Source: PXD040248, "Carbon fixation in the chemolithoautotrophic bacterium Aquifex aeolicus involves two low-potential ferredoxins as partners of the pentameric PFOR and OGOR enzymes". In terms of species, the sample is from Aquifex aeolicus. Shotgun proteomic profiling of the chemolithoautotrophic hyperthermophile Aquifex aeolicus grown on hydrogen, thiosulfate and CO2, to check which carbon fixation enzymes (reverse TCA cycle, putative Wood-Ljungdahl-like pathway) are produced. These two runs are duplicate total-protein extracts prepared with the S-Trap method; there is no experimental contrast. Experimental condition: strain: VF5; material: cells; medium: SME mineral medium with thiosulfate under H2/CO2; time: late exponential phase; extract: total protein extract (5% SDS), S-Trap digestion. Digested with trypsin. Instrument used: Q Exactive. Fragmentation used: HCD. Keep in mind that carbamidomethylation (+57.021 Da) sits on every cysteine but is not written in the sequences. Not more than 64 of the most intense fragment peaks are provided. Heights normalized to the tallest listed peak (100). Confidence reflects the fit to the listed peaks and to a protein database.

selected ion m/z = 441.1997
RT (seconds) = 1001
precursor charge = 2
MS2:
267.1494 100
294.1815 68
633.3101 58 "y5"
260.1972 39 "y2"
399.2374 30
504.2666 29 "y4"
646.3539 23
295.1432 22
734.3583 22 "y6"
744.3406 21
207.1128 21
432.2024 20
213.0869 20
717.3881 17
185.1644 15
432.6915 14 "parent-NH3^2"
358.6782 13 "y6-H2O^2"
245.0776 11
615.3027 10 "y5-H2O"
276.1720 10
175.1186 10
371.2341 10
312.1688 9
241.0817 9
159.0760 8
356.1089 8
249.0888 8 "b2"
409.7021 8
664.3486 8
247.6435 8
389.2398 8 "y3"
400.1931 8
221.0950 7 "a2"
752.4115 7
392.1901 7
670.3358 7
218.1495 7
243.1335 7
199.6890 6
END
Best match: M(+15.99)TEDELK, 0.99
Mods: oxidation on M1
Elemental formula: C35H60N8O16S
Precursor error: +0.1 ppm
Matched intensity: 29%
Cleavages seen: 5 of 6
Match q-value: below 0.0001
From protein: DNA-directed RNA polymerase subunit alpha (rpoA, O66483)
Species: Aquifex aeolicus
Observed mass: 880.385 Da